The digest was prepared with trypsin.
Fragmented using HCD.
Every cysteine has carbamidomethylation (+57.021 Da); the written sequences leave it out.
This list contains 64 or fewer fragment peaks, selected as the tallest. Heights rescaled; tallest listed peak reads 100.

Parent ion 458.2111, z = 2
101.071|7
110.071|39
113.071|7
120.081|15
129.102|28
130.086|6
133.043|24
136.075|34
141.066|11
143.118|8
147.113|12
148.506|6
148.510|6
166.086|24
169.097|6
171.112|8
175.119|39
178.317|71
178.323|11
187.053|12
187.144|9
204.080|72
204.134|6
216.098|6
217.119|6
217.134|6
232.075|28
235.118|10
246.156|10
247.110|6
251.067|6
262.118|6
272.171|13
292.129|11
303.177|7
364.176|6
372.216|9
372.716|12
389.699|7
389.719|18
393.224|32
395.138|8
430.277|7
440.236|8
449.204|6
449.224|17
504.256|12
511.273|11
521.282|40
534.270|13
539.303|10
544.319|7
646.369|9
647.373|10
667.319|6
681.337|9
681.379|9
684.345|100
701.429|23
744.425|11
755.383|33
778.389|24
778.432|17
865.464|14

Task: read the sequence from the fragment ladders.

Precursor neutral mass is 914.408 Da (m/z 458.2111, charge state 2+).

y series (read from the C-terminus; start 19.018, water plus a proton):
y1 175.119: +156.101 = R
y2 246.156: +71.037 = A
y3 393.224: +147.068 = F
y4 521.282: +128.058 = Q
y5 684.345: +163.063 = Y
y6 755.383: +71.038 = A
From the final y ion to the whole peptide (MH+): 160.03 = C(+57.02)

b ions read from the N-terminal end; the starting point is a proton (1.007):
b2 232.075: +231.068 = possibly A + C(+57.02)
b3 395.138: +163.063 = Y

The spectrum is assigned to CAYQFAR, calculated mass 914.407 Da.

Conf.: secure
Fragment matches: 101.071 Imm-Q | 120.081 Imm-F | 133.043 a1 | 136.075 Imm-Y | 175.119 y1 | 204.080 a2 | 232.075 b2 | 246.156 y2 | 292.129 internal YQ | 393.224 y3 | 395.138 b3 | 449.204 precursor-H2O²⁺ | 504.256 y4-NH3 | 521.282 y4 | 667.319 y5-NH3 | 684.345 y5 | 755.383 y6